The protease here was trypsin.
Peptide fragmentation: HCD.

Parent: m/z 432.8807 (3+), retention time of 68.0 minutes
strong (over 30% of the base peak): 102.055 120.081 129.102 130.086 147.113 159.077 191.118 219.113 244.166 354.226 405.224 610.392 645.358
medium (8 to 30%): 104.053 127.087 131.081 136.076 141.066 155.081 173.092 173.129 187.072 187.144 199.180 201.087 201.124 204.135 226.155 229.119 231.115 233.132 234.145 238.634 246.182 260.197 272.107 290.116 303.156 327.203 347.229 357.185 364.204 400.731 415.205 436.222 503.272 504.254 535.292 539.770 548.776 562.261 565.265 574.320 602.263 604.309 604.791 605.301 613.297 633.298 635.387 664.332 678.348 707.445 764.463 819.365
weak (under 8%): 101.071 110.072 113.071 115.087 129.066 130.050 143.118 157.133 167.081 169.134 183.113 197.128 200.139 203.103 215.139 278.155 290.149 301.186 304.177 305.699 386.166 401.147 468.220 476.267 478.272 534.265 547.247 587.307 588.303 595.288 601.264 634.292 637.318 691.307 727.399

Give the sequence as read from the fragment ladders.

Neutral mass 1295.620 Da (precursor m/z 432.8807, 3+).

y-ion ladder, read starting at the C-terminus, from H2O plus a proton (19.018):
y1 147.113: +128.095 = K
y2 246.182: +99.069 = V
y3 347.229: +101.047 = T
y4 478.272: +131.043 = M
y5 535.292: +57.020 = G
y6 664.332: +129.040 = E
Remainder from the last y ion to MH+: 632.30 = a gap that this step does not resolve

b ions: N-terminus first, starting mass one proton (1.007):
b2 201.087: +200.080 = a gap that may be A + E (this step gives no order)
b3 357.185: +156.098 = R
b4 504.254: +147.069 = F
b5 633.298: +129.044 = E
b ion 819.365: +186.067 = a gap that may be W, or A + D, or E + G (this step gives no order)

The steps fix <gap 200.080>RFEEGMTVK, where a mass stands for residues that they leave open.

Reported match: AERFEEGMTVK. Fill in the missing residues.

200.080 = AE (calculated 200.080)
The whole peptide comes to 1295.618 Da, against 1295.620 measured.

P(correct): 0.99
Annotated peaks: 102.055 is immonium E, 104.053 is immonium M, 120.081 is immonium F, 129.102 is y1-H2O, 130.086 is y1-NH3, 147.113 is y1, 173.092 is a2, 201.087 is b2, 246.182 is y2, 272.107 is internal-GMT-H2O, 290.116 is internal-GMT, 347.229 is y3, 357.185 is b3, 478.272 is y4, 504.254 is b4, 535.292 is y5, 539.770 is y9-H2O++, 548.776 is y9++, 562.261 is internal-ERFE, 604.791 is y10-NH3++, 605.301 is a5, 613.297 is y10++, 633.298 is b5, 664.332 is y6, 819.365 is b7